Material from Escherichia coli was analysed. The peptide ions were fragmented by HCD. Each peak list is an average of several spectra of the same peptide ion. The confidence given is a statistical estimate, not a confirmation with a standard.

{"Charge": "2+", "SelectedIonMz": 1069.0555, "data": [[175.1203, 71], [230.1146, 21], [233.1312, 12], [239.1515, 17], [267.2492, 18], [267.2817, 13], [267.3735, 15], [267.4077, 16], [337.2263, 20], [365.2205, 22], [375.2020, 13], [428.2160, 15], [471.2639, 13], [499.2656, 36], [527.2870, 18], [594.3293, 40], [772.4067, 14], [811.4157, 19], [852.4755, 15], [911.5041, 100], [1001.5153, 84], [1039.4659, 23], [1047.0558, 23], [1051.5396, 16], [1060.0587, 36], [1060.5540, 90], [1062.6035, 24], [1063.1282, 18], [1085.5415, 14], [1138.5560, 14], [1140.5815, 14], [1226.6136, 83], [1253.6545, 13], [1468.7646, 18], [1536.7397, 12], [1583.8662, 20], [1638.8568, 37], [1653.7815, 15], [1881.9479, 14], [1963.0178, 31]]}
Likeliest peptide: VRNEGLNTLNDFYLLAER (99%)
PTMs: none | Theoretical neutral mass: 2136.0964 Da | Species: Escherichia coli | Order not fixed by the main ion series: V1-R2, N3-E4, G5-L6, N7-T8, N10-D11, F12-Y13, A16-E17
Ions assigned: y1 at 175.1203, b2-NH3 at 239.1515, y3 at 375.2020, y4-NH3 at 471.2639, b4 at 499.2656, y14-NH3(2+) at 811.4157, y7 at 911.5041, p-H2O(2+) at 1060.0587, p-NH3(2+) at 1060.5540, y9 at 1140.5815, b11 at 1226.6136, y10 at 1253.6545, y12 at 1468.7646, b13 at 1536.7397, y14 at 1638.8568, y16 at 1881.9479, b17 at 1963.0178